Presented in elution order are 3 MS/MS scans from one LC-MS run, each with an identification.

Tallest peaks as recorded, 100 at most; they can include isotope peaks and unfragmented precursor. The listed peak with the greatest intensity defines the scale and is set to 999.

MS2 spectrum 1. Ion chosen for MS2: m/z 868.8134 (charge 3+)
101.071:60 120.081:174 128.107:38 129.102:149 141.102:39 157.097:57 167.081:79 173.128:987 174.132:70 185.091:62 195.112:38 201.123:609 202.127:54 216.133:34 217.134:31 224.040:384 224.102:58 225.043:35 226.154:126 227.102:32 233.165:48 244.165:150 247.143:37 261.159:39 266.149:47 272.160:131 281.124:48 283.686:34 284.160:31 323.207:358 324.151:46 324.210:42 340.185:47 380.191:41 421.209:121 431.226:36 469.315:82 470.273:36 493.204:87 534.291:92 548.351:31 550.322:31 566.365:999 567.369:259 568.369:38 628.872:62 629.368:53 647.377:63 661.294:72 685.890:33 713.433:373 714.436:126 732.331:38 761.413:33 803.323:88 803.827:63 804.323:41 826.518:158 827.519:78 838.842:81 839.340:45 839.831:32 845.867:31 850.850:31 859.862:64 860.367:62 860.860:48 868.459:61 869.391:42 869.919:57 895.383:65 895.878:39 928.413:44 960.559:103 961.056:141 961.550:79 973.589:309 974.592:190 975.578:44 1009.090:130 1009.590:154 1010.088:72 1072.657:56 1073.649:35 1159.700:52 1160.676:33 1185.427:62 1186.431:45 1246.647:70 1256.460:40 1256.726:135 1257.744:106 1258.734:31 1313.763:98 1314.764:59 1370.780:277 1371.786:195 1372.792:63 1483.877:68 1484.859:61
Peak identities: 120.081 F immonium, 129.102 y1-H2O, 157.097 b3^2+, 216.133 b2, 226.154 y2-H2O, 244.165 y2, 266.149 int(PSV-H2O), 283.686 y5^2+, 284.160 int(PSV), 323.207 int(PPK), 324.210 int(PPK) iso1, 340.185 int(PEL), 421.209 int(PPPE), 431.226 b8-H2O^2+, 469.315 y4, 470.273 int(FPPK), 534.291 int(PPPEL), 550.322 int(PPELL), 566.365 y5, 567.369 y5 iso1, 568.369 y5 iso2, 628.872 y11^2+, 629.368 y11^2+ iso1, 647.377 int(PPPELL), 685.890 y13^2+, 713.433 y6, 714.436 y6 iso1, 826.518 y7, 827.519 y7 iso1, 960.559 y18^2+, 961.056 y18^2+ iso1, 961.550 y18^2+ iso2, 973.589 y8, 974.592 y8 iso1, 1009.090 y19^2+, 1009.590 y19^2+ iso1, 1010.088 y19^2+ iso2, 1072.657 y9, 1159.700 y10, 1256.726 y11, 1313.763 y12, 1314.764 y12 iso1, 1370.780 y13, 1371.786 y13 iso1, 1372.792 y13 iso2, 1483.877 y14
Proposed peptides:
  SKPTC[+71.0371]PPPELLGGPSVFIFPPKPK - 90%

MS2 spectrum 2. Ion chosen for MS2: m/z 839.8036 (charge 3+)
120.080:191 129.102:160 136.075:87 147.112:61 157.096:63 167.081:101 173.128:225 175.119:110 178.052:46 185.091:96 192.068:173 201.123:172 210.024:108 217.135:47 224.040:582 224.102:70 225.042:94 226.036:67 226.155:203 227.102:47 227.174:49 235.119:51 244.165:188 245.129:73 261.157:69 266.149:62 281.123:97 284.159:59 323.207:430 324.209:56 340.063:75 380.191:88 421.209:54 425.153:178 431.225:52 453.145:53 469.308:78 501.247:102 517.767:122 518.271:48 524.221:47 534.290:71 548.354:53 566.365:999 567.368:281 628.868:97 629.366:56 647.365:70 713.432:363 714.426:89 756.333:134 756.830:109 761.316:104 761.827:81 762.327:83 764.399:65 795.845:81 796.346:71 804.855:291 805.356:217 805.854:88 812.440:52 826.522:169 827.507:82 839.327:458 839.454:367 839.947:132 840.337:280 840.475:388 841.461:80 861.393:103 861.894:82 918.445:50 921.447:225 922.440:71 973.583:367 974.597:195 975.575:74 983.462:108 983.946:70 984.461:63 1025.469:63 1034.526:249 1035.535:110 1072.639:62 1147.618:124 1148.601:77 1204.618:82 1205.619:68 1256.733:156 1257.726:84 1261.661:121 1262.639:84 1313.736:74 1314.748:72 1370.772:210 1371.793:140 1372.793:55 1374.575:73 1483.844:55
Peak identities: 120.080 F immonium, 129.102 y1-H2O, 147.112 y1, 157.096 int(PS-CO), 167.081 int(PS-H2O), 185.091 int(PS), 226.155 b2, 227.102 int(PE), 227.174 int(LL), 244.165 y2, 245.129 int(FP), 261.157 int(FI), 266.149 int(PSV-H2O), 284.159 int(PSV), 323.207 int(PPK), 324.209 int(PPK) iso1, 431.225 int(PSVF), 469.308 y4, 501.247 b4, 517.767 b9^2+, 518.271 b9^2+ iso1, 534.290 int(PPPEL), 566.365 y5, 567.368 y5 iso1, 628.868 y11^2+, 629.366 y11^2+ iso1, 713.432 y6, 764.399 b15-NH3^2+, 826.522 y7, 921.447 b8, 973.583 y8, 1034.526 b9, 1035.535 b9 iso1, 1072.639 y9, 1147.618 b10, 1204.618 b11, 1205.619 b11 iso1, 1256.733 y11, 1257.726 y11 iso1, 1261.661 b12, 1313.736 y12, 1314.748 y12 iso1, 1370.772 y13, 1483.844 y14
Proposed peptides:
  KPTC[+71.0371]PPPELLGGPSVFIFPPKPK - 90%

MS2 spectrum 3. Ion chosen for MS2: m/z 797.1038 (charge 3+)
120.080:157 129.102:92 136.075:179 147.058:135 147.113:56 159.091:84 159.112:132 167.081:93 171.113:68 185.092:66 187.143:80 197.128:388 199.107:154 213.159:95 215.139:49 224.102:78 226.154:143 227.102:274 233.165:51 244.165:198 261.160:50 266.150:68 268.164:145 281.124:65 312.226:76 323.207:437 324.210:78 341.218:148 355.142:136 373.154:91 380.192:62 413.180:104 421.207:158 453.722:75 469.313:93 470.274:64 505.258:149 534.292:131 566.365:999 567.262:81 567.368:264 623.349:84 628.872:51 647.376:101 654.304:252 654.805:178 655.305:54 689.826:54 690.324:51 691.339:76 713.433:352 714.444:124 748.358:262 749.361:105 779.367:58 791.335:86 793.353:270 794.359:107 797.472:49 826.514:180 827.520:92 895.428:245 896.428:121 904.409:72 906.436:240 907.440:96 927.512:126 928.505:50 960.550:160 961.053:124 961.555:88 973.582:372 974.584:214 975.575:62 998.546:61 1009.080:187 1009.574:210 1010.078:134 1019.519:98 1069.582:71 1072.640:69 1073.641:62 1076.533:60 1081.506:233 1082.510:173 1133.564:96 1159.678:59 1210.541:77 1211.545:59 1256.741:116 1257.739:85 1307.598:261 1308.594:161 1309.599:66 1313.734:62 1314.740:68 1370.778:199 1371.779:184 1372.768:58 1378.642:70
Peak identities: 120.080 F immonium, 129.102 y1-H2O, 147.113 y1, 167.081 int(PS-H2O), 171.113 a2, 185.092 int(PS), 199.107 b2, 226.154 y2-H2O, 227.102 int(PE), 233.165 int(FI-CO), 244.165 y2, 261.160 int(FI), 323.207 int(PPK), 324.210 int(PPK) iso1, 341.218 int(LLGG), 355.142 b3-H2O, 373.154 b3, 421.207 int(PPPE), 469.313 y4, 470.274 int(FPPK), 534.292 int(PPPEL), 566.365 y5, 567.262 b5, 567.368 y5 iso1, 628.872 y11^2+, 647.376 int(PPPELL), 713.433 y6, 793.353 b7, 794.359 b7 iso1, 826.514 y7, 827.520 y7 iso1, 906.436 b8, 907.440 b8 iso1, 960.550 y18^2+, 961.053 y18^2+ iso1, 961.555 y18^2+ iso2, 973.582 y8, 974.584 y8 iso1, 1009.080 y19^2+, 1009.574 y19^2+ iso1, 1010.078 y19^2+ iso2, 1019.519 b9, 1076.533 b10, 1133.564 b11, 1159.678 y10, 1256.741 y11, 1257.739 y11 iso1, 1370.778 y13, 1371.779 y13 iso1
Proposed peptides:
  PTC[+71.0371]PPPELLGGPSVFIFPPKPK - 90%

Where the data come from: Cleavage enzyme: trypsin. The mass spectrometer used for acquisition was Q Exactive HF.